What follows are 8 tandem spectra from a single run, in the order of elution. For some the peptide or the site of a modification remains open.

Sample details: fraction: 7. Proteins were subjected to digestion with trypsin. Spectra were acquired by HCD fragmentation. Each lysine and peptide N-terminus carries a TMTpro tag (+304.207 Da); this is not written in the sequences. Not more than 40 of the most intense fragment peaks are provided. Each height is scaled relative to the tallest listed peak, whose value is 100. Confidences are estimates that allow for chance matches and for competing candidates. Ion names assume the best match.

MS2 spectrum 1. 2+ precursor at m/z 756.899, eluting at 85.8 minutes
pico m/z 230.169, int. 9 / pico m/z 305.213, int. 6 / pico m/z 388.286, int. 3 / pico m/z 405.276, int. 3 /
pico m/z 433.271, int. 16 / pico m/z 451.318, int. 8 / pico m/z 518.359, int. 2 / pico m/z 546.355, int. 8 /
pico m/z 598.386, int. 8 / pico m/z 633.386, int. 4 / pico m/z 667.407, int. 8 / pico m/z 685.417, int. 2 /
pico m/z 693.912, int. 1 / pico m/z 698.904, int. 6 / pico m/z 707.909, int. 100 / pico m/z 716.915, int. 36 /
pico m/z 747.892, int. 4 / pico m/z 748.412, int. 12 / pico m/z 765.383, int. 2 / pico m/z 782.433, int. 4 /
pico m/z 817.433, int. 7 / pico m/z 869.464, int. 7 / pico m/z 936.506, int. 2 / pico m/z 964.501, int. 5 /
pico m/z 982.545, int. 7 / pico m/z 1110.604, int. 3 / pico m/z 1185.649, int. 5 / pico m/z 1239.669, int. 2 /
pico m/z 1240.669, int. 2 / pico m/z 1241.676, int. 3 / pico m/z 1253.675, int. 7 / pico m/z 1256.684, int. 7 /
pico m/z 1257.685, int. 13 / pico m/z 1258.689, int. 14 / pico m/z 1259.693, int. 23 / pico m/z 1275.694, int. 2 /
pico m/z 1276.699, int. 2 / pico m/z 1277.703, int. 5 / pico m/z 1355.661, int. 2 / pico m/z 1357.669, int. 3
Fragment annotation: {"305.213": "tag ion", "405.276": "a_1", "433.271": "b_1", "451.318": "y_1", "518.359": "a_2", "546.355": "b_2", "598.386": "y_2", "633.386": "b_3", "667.407": "y_3-H3PO4", "707.909": "p-H3PO4(2+)", "747.892": "p-H2O(2+)", "748.412": "b_4", "765.383": "y_3", "782.433": "y_4-H3PO4", "817.433": "b_5-H3PO4", "869.464": "y_5-H3PO4", "964.501": "b_6-H3PO4", "982.545": "y_6-H3PO4"}
Suggested sequence: QLSDS[Phospho]FK, 0.99

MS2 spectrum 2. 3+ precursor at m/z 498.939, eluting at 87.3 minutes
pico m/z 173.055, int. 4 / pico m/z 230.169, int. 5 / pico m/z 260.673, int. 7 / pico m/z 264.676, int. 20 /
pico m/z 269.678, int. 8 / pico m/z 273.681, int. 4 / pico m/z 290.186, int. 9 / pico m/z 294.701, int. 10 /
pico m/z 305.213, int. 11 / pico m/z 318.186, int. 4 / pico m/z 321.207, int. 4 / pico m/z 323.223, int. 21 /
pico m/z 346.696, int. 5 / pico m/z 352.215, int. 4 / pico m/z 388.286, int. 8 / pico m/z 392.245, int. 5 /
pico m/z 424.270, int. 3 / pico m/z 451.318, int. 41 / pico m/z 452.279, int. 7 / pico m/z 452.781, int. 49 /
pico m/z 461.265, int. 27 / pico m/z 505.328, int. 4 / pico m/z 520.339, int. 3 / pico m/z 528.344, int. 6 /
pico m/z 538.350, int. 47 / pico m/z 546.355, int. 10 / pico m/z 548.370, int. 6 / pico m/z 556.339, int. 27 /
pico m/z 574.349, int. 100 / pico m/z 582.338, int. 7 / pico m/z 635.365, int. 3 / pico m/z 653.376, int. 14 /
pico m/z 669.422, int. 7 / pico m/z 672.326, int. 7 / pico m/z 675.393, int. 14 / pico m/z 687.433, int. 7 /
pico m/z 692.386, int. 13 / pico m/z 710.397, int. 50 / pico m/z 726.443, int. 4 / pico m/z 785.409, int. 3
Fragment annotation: {"173.055": "internal-GD", "260.673": "y_2-H2O(2+)", "269.678": "y_2(2+)", "305.213": "tag ion", "318.186": "y_3-H2O(2+)", "346.696": "y_4-H2O(2+)", "392.245": "b_1", "451.318": "y_1", "461.265": "b_2-H3PO4", "520.339": "y_2-H2O", "538.350": "y_2", "574.349": "b_3-H3PO4", "635.365": "y_3-H2O", "653.376": "y_3", "672.326": "b_3", "687.433": "b_4-H3PO4", "692.386": "y_4-H2O", "710.397": "y_4", "785.409": "b_4"}
Suggested sequence: SS[Phospho]LLGDSK, 0.98

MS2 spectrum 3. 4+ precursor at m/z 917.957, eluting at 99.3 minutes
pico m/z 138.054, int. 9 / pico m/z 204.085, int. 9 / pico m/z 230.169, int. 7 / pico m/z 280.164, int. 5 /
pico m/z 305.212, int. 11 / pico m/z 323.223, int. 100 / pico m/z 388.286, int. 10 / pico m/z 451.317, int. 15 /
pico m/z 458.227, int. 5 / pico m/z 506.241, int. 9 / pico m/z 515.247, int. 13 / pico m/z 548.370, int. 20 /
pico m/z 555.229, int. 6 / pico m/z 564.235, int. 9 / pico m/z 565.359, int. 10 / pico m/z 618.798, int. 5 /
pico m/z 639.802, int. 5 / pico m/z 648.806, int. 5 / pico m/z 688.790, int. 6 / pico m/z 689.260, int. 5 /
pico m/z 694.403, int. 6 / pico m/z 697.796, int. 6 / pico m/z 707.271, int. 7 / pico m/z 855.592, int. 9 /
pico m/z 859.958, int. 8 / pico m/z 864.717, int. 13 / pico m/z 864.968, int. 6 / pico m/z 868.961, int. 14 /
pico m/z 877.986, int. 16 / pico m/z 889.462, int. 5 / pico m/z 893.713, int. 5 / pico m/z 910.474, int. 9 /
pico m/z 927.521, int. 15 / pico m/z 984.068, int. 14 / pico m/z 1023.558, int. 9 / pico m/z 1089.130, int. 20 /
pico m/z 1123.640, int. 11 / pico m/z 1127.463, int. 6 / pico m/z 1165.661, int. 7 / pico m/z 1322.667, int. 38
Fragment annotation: {"305.212": "tag ion", "451.317": "y_1", "458.227": "b_6-H3PO4(2+)", "515.247": "b_7-H3PO4(2+)", "555.229": "b_7-H2O(2+)", "564.235": "b_7(2+)", "565.359": "y_2", "694.403": "y_3", "697.796": "b_10-H3PO4(2+)", "855.592": "internal-PLLVK", "877.986": "y_10(2+)", "910.474": "y_5", "927.521": "y_11(2+)", "984.068": "y_12(2+)", "1023.558": "y_6", "1089.130": "y_14(2+)", "1123.640": "y_15-H3PO4(2+)", "1127.463": "b_7", "1322.667": "y_9"}
Suggested sequence: TSS[Phospho]DHTNPTS[Phospho]PLLVKPSDLSEENK, 0.35; else TS[Phospho]SDHTNPTS[Phospho]PLLVKPSDLSEENK, 0.30; else T[Phospho]SSDHTNPTS[Phospho]PLLVKPSDLSEENK, 0.20; else TSSDHT[Phospho]NPTS[Phospho]PLLVKPSDLSEENK, 0.10
Positional isomers that this scan does not fully resolve.

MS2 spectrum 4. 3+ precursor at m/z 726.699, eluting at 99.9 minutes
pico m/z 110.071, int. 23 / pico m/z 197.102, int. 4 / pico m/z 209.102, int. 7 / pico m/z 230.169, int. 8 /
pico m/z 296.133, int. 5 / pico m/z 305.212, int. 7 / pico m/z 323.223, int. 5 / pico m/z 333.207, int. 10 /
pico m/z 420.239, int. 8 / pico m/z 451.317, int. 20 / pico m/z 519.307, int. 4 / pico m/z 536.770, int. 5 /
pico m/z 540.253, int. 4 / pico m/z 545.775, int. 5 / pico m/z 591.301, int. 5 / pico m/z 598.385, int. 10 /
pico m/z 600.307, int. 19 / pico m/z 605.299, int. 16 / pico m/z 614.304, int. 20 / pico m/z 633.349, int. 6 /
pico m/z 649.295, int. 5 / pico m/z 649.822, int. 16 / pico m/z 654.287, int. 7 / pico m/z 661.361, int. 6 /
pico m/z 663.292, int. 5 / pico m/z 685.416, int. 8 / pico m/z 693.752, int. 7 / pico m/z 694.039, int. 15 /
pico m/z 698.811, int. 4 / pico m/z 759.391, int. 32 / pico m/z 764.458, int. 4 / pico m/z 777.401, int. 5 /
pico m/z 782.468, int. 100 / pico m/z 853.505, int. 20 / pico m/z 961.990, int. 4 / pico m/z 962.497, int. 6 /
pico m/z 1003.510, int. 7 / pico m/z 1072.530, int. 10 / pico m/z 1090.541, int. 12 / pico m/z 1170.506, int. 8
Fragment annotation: {"110.071": "imm H", "209.102": "internal-HA", "296.133": "internal-SHA", "305.212": "tag ion", "420.239": "b_1", "451.317": "y_1", "519.307": "b_2", "540.253": "internal-PFSHA", "598.385": "y_2", "614.304": "b_9-H3PO4(2+)", "633.349": "b_3", "649.822": "b_10-H3PO4(2+)", "654.287": "b_9-H2O(2+)", "661.361": "y_9(2+)", "663.292": "b_9(2+)", "685.416": "y_3", "694.039": "p-H3PO4(3+)", "698.811": "b_10(2+)", "759.391": "b_5-H3PO4", "764.458": "y_4-H2O", "782.468": "y_4", "853.505": "y_5", "1003.510": "b_7-H3PO4", "1090.541": "b_8-H3PO4", "1170.506": "b_8-H2O"}
Suggested sequence: DVNGS[Phospho]PFSHAPSFK, 0.95

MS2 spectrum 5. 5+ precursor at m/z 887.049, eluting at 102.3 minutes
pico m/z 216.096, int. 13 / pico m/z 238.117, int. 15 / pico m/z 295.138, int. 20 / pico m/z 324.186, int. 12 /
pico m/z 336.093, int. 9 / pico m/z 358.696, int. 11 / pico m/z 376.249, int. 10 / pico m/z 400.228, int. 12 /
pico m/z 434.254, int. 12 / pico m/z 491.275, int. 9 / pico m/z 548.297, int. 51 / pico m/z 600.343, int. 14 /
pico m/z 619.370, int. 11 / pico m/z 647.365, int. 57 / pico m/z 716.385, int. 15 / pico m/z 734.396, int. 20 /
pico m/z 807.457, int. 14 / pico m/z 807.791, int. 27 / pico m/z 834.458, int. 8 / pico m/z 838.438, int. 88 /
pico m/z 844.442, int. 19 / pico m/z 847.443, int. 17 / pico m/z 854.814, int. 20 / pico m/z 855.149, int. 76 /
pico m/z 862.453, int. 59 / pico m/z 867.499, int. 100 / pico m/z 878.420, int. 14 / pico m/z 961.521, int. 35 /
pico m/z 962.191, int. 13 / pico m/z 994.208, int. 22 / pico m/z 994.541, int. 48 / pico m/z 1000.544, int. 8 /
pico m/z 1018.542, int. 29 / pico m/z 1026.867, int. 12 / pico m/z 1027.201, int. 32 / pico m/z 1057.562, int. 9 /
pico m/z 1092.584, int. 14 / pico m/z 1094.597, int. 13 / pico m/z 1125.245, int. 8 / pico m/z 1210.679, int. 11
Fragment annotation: {"216.096": "internal-SQ", "336.093": "internal-PGT[Phospho]", "400.228": "y_3", "434.254": "y_8(2+)", "491.275": "b_2", "548.297": "b_3", "600.343": "y_5", "619.370": "a_4", "647.365": "b_4", "716.385": "b_5-H2O", "734.396": "b_5", "807.457": "y_20(3+)", "807.791": "y_20(3+) iso1", "834.458": "a_6", "844.442": "b_6-H2O", "862.453": "b_6", "867.499": "y_8", "961.521": "b_7", "1018.542": "b_8", "1026.867": "y_26(3+)", "1027.201": "y_26(3+) iso1", "1210.679": "y_20(2+)"}
Suggested sequence: GEGVSQVGPGT[Phospho]PPAPES[Phospho]PRKPISGVQGNDPGISLPQR, 0.70; else GEGVSQVGPGTPPAPES[Phospho]PRKPIS[Phospho]GVQGNDPGISLPQR, 0.05; else something unlisted, 0.25
Positional isomers that this scan does not fully resolve.

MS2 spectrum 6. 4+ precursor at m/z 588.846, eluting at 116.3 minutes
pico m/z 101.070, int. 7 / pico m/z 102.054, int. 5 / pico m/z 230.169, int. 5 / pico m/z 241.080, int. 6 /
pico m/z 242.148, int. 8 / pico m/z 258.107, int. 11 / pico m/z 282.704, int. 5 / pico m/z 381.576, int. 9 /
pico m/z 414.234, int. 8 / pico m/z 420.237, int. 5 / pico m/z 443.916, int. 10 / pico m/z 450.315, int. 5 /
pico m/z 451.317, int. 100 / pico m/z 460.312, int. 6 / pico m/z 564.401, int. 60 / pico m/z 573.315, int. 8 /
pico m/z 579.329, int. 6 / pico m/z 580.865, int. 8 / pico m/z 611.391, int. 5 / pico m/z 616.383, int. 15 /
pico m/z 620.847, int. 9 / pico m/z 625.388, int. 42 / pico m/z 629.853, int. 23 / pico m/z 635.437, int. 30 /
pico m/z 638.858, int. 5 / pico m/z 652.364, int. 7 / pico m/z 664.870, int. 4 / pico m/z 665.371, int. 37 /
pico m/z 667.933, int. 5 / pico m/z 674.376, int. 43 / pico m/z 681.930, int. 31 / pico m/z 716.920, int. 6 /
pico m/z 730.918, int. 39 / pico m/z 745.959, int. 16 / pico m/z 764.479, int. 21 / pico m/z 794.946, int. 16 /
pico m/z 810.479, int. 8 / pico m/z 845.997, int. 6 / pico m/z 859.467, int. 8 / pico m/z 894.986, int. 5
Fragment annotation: {"101.070": "imm Q", "102.054": "imm E", "242.148": "internal-LQ", "258.107": "internal-QE", "282.704": "y_2(2+)", "414.234": "internal-TALQ", "451.317": "y_1", "460.312": "b_3-H3PO4(2+)", "564.401": "y_2", "579.329": "b_5-H2O(2+)", "625.388": "b_7-H3PO4(2+)", "629.853": "b_6-H2O(2+)", "635.437": "y_3", "638.858": "b_6(2+)", "665.371": "b_7-H2O(2+)", "674.376": "b_7(2+)", "681.930": "b_8-H3PO4(2+)", "730.918": "b_8(2+)", "745.959": "b_9-H3PO4(2+)", "764.479": "y_4", "794.946": "b_9(2+)", "810.479": "b_10-H3PO4(2+)", "845.997": "b_11-H3PO4(2+)", "859.467": "b_10(2+)", "894.986": "b_11(2+)"}
Suggested sequence: KIS[Phospho]GTTALQEALK, 0.90

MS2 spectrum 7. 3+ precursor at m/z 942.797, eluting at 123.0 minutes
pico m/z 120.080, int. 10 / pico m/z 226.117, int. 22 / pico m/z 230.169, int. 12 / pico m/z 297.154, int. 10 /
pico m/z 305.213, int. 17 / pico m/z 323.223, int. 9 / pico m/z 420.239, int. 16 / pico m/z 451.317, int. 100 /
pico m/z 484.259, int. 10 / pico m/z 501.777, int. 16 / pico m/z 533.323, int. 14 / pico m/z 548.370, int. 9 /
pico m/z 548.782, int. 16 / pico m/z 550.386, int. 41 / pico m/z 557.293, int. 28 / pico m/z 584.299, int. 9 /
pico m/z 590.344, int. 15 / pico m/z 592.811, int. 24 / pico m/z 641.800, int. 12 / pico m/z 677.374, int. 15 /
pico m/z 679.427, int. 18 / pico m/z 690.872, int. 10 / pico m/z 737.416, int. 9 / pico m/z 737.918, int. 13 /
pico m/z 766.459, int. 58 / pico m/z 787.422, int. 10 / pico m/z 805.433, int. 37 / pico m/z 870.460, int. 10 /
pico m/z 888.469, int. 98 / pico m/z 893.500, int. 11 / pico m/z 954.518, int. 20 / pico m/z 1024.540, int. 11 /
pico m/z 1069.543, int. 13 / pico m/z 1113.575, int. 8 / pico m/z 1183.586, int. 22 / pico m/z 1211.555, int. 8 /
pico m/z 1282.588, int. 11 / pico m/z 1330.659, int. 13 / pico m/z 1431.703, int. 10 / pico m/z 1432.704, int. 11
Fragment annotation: {"120.080": "imm F", "226.117": "internal-PQ", "297.154": "internal-PQA", "305.213": "tag ion", "420.239": "b_1", "451.317": "y_1", "533.323": "b_2", "550.386": "y_2", "590.344": "b_3", "677.374": "b_4", "679.427": "y_3", "766.459": "y_4", "787.422": "b_5-H2O", "805.433": "b_5", "888.469": "b_6-H3PO4", "954.518": "y_6", "1069.543": "y_7", "1113.575": "b_8-H3PO4", "1183.586": "y_8", "1211.555": "b_8", "1282.588": "b_9", "1330.659": "y_9", "1431.703": "y_10", "1432.704": "y_10 iso1"}
Suggested sequence: DLGSQT[Phospho]PQALTFNDGMSEVK, 0.98

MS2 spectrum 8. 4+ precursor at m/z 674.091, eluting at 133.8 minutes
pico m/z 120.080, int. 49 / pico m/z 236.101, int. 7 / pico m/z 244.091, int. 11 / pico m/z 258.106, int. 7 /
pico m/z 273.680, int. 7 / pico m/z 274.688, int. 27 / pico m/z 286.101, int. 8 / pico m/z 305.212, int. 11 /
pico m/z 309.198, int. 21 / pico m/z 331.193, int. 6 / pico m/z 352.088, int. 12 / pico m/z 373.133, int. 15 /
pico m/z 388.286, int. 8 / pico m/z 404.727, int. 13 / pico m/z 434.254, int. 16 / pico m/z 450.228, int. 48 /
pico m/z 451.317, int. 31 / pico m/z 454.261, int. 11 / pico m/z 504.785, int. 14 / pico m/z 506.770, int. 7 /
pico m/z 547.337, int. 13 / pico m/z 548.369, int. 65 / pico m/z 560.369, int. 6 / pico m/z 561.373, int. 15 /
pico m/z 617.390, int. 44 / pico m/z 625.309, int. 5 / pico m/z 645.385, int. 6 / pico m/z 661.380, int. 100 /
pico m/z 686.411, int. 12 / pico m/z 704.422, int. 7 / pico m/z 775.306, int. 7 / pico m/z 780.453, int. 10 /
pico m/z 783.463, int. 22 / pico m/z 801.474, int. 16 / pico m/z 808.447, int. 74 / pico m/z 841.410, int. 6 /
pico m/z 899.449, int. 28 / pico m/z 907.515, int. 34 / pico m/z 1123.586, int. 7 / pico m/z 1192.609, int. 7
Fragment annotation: {"120.080": "imm F", "244.091": "internal-DQ", "258.106": "internal-QE", "274.688": "y_2(2+)", "305.212": "tag ion", "309.198": "y_3-H3PO4(2+)", "352.088": "internal-PSS[Phospho]", "373.133": "internal-DQE", "434.254": "b_1", "450.228": "y_5(2+)", "451.317": "y_1", "506.770": "y_6(2+)", "547.337": "b_2", "548.369": "y_2", "617.390": "y_3-H3PO4", "661.380": "b_3", "704.422": "y_4-H3PO4", "780.453": "a_4", "801.474": "y_5-H3PO4", "808.447": "b_4", "899.449": "y_5", "907.515": "b_5", "1123.586": "b_7", "1192.609": "b_8-H2O"}
Suggested sequence: ELNFVTDSVDQELPSS[Phospho]PK, 0.99